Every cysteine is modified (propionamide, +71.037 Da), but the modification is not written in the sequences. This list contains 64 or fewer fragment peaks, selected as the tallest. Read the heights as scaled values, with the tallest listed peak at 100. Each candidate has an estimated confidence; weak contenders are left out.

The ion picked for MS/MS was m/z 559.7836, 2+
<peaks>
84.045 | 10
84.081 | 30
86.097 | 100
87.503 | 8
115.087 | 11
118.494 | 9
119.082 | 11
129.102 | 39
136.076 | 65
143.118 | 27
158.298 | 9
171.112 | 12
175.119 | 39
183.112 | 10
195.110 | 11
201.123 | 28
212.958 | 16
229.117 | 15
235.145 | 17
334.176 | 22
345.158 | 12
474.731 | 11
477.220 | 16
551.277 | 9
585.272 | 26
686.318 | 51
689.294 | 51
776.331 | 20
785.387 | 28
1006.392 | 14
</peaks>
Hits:
1. GIYVTGESHR	0.99
Mods: none
Molecular formula: C48H75N15O16
Monoisotopic mass: 1117.5516 Da
Error: +0.9 ppm
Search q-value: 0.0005
Taxon: Bos taurus
Measured neutral mass: 1117.553 Da
Matched peaks:
ion	m/z
y1+	175.12
y5+	585.27
y6+	686.32
y7+	785.39
y8++	474.73
b2+	171.11
b3+	334.18
a2+	143.12
int VT-H2O	183.11
int VT	201.12
E-H2O immonium	84.05
L/I immonium	86.10
Y immonium	136.08

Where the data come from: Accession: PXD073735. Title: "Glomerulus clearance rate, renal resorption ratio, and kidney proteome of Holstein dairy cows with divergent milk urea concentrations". The sample is from Bos taurus. The digesting enzyme was trypsin. Data acquired on Q Exactive HF.